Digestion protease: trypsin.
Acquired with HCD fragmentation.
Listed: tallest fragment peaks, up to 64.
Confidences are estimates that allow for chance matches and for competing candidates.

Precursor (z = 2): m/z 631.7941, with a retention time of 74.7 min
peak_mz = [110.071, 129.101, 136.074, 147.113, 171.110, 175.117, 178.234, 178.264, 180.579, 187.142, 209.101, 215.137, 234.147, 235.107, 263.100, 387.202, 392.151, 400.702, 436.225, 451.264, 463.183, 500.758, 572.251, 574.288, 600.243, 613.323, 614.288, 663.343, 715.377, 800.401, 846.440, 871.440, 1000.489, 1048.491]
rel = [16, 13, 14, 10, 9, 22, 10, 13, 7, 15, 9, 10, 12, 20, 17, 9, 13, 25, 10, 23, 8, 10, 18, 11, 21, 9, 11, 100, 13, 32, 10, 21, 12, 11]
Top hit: DFEAHPDYIR
P(correct): 99%
Could also be: none
Elemental formula: C57H79N15O18
Mass error: +0.7 ppm
Explained intensity: 66%
Bonds covered: 7 of 9
Neutral mass: 1261.574 Da
Fragment ions:
m/z 175.117: y1
m/z 451.264: y3
m/z 663.343: y5
m/z 800.401: y6
m/z 400.702: y6^2
m/z 871.440: y7
m/z 436.225: y7^2
m/z 1000.489: y8
m/z 574.288: y9^2
m/z 263.100: b2
m/z 392.151: b3
m/z 463.183: b4
m/z 600.243: b5
m/z 235.107: a2
m/z 209.101: internal AH
m/z 110.071: Imm-H
m/z 136.074: Imm-Y